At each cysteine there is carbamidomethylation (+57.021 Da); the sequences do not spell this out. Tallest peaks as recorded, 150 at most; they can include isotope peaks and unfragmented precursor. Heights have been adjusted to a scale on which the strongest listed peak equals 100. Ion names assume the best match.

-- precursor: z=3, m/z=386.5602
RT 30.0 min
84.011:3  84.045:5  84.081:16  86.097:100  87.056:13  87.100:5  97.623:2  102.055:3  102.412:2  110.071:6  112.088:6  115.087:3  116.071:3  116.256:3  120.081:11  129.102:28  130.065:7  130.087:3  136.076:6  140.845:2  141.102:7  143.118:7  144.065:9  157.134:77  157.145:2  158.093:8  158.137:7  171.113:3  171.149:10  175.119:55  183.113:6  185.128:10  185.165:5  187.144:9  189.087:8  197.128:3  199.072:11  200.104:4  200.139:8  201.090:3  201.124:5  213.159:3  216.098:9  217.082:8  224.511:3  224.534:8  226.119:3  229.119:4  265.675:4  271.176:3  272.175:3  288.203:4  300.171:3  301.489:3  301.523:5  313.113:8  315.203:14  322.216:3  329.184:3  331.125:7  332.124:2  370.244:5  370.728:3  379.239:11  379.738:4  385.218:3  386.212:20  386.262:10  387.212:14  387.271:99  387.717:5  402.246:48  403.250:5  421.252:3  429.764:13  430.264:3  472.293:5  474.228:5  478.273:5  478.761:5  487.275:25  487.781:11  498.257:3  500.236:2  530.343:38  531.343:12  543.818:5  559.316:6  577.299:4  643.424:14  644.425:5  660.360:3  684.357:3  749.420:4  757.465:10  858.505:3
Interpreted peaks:
immonium K-NH3: 84.081
immonium L/I: 86.097
immonium N: 87.056
immonium L/I+i: 87.100
immonium R-NH3: 112.088
int GL-CO: 143.118
a_2: 157.134
y_1-NH3: 158.093
a_2+i: 158.137
int GL: 171.113
y_1: 175.119
b_2: 185.128
int DT-CO: 189.087
int DT-H2O: 199.072
int LD-CO: 201.124
int TN: 216.098
int DT: 217.082
int LD: 229.119
y_5²⁺: 265.675
y_2-NH3: 271.176
y_2: 288.203
int DTN-H2O: 313.113
y_6²⁺: 322.216
int TNL: 329.184
int DTN: 331.125
y_7-NH3²⁺: 370.728
y_7²⁺: 379.239
y_7²⁺+i: 379.738
y_4: 402.246
y_4+i: 403.250
y_8-NH3²⁺: 421.252
y_8²⁺: 429.764
y_8²⁺+i: 430.264
y_9-H2O²⁺: 478.273
y_9-NH3²⁺: 478.761
y_9²⁺: 487.275
y_9²⁺+i: 487.781
y_5: 530.343
y_5+i: 531.343
y_10²⁺: 543.818
y_6: 643.424
y_6+i: 644.425
y_7: 757.465
y_8: 858.505
Candidates:
1) ALDTNLKGGLR (high)
Modifications: none | Calculated monoisotopic mass: 1156.6564 Da | Precursor error: +2.0 ppm | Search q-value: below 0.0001 | Residues whose order the peaks leave open: none

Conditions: Organism: Streptomyces peucetius subsp. caesius. The digesting enzyme was trypsin. Tandem mass spectra were obtained on Q Exactive HF by means of HCD fragmentation.